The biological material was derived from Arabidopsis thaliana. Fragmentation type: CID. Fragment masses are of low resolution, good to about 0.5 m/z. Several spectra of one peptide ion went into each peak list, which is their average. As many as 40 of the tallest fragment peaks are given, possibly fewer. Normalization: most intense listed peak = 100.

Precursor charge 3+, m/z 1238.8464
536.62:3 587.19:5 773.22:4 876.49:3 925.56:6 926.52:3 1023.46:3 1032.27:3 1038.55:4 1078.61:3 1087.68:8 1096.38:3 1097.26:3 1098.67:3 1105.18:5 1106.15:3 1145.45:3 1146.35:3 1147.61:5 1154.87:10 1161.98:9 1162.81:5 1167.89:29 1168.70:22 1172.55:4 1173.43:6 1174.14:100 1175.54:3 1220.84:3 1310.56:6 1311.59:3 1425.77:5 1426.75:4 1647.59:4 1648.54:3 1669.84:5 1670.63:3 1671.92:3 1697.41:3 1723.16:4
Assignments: 1172.55 = y11 | 1023.46 = y18++ | 1145.45 = y20++ +ED | 1098.67 = b9 | 1425.77 = b12 +IVD | 1669.84 = b14 +ED | 1096.38 = y20-H3PO4++ | 1426.75 = b12 M+1
Sequences that fit:
  [+28.0313]-VLYDVLTHEIVDEDS[+79.9663]S[+79.9663]S[+79.9663]GGEETGSNNAEARPR | 45%
  [+28.0313]-VLYDVLTHEIVDEDS[+79.9663]S[+79.9663]SGGEETGS[+79.9663]NNAEARPR | 5%
  [+28.0313]-VLYDVLTHEIVDEDS[+79.9663]SS[+79.9663]GGEETGS[+79.9663]NNAEARPR | 5%
  [+28.0313]-VLYDVLTHEIVDEDSS[+79.9663]S[+79.9663]GGEETGS[+79.9663]NNAEARPR | 5%
  other | 40%